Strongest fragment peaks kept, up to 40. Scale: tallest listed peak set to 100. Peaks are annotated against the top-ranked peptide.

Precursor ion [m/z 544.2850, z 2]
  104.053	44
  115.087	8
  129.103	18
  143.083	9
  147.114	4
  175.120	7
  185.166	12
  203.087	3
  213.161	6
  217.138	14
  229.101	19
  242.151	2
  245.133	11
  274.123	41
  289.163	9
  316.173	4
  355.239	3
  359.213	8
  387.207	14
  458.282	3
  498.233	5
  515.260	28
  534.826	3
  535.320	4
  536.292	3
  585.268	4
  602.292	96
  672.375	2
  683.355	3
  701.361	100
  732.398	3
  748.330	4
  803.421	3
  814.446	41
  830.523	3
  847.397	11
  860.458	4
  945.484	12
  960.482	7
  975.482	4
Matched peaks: 175.120 is y1 +R, 289.163 is y2 +N, 515.260 is y4 +PE, 602.292 is y5 +S, 701.361 is y6 +V, 814.446 is y7 +L, 945.484 is y8 +M, 143.083 is b2 +AA, 274.123 is b3 +M, 387.207 is b4 +L, 498.233 is y4-NH3, 585.268 is y5-NH3, 683.355 is y6-H2O, 115.087 is a2, 359.213 is a4, 185.166 is int. LV-CO, 203.087 is int. AM, 213.161 is int. LV, 217.138 is int. ML-CO, 245.133 is int. ML, 316.173 is int. AML, 104.053 is imm M
Leading candidate: AAMLVSPENR (99%)
Modifications: none
Formula: C45H78N14O15S
Precursor mass error: +5.8 ppm
Share of listed intensity explained: 83%
Bonds covered: 7 of 9
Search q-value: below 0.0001
Observed mass: 1086.555 Da
Order not shown by the fragments: P7-E8

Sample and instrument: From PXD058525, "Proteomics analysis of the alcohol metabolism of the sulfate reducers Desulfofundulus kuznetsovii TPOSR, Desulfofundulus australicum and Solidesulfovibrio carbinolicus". Sample details: material: cells; genotype: wild type; treatment: electron donor: methanol; dose: 20 mM; medium: sulfate basal medium with cobalt and vitamin B12; time: mid-exponential phase. The protease used was trypsin. Spectra were recorded on Orbitrap Exploris 480 using HCD fragmentation.